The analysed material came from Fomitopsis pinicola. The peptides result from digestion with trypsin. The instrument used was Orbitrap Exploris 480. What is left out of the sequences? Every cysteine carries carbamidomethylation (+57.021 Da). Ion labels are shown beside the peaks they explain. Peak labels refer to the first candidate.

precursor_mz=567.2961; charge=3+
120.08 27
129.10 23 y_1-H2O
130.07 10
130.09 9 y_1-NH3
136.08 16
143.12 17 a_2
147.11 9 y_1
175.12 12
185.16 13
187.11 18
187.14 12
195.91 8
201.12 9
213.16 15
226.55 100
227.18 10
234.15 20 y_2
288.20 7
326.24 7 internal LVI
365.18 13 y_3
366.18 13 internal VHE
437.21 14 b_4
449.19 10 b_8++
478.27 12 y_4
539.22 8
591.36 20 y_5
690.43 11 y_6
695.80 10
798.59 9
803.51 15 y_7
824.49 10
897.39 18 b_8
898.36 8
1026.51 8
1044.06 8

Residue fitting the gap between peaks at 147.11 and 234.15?
The observed gap, 87.04, agrees with the residue mass of serine (S), 87.03.

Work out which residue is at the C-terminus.
K (lysine).

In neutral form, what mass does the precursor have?
Taking the proton mass 1.00728 off the m/z and then multiplying by 3 gives 1698.866 Da.

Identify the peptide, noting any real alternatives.
AVHEPM(+15.99)TDLVILMSK
Conf.: very high, 99%
Next best: n/a

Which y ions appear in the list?
y1, y2, y3, y4, y5, y6 and y7.

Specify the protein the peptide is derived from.
CNDP dipeptidase (DAEQUDRAFT_674718, A0A165N7N3, Daedalea quercina), residues 240 to 254 (not unique: other genes encoding it, 1).